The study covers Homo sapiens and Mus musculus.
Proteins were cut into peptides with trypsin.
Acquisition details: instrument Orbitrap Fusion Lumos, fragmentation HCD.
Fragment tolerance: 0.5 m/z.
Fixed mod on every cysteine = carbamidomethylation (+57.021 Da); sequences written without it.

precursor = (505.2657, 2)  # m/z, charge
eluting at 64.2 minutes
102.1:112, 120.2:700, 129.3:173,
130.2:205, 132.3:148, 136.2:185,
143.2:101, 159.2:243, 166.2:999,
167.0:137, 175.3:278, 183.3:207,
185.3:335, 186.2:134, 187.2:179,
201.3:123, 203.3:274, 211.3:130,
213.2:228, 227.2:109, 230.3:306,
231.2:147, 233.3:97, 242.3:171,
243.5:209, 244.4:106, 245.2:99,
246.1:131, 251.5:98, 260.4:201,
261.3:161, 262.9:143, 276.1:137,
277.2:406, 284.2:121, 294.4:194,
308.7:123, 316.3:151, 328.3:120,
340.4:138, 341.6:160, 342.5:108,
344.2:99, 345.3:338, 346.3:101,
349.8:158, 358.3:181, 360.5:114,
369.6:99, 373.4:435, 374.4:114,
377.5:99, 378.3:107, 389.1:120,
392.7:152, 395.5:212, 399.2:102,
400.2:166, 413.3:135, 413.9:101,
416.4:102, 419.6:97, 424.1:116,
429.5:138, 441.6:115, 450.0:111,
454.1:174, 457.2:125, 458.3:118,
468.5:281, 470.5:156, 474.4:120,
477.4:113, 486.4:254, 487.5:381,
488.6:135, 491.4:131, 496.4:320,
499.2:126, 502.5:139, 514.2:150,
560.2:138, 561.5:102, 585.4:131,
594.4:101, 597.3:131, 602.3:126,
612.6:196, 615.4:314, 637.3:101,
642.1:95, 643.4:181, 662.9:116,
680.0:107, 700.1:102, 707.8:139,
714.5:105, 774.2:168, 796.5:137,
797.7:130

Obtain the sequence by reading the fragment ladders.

With m/z 505.2657 and charge 2+, the precursor has a neutral mass of 1008.517 Da.

y ladder (C-terminus first), start = water + proton (19.018):
y1 166.2: +147.2 = F
y2 294.4: +128.2 = K/Q
y3 395.5: +101.1 = T
MH+ - last y ion: 614.0 = a gap of unknown composition

In the b series, reading runs from the N-terminus and begins at a proton (1.007):
b2 203.3: +202.3 = possibly A + M, or D + S, or T + T
b4 373.4: +170.1 = possibly A + V, or G + L/I
b5 486.4: +113.0 = L/I
b6 615.4: +129.0 = E
Final b -> MH+ less water: 376.1 = a gap of unknown composition

Sequence with mass gaps: <gap 202.3><gap 170.1>LET(K/Q)F. L = Leu or Ile.

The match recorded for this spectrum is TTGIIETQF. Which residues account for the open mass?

202.3: TT, 202.095 by calculation
170.1: GI, 170.106 by calculation
Peptide mass: 1008.513 Da (calculated).

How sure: almost certain, 99%
Annotation: 166.2 = y1; 294.4 = y2; 395.5 = y3; 203.3 = b2; 373.4 = b4; 486.4 = b5; 615.4 = b6; 185.3 = b2-H2O; 242.3 = b3-H2O; 468.5 = b5-H2O; 175.3 = a2; 496.4 = p-H2O(2+); 120.2 = imm F; 374.4 = b4+i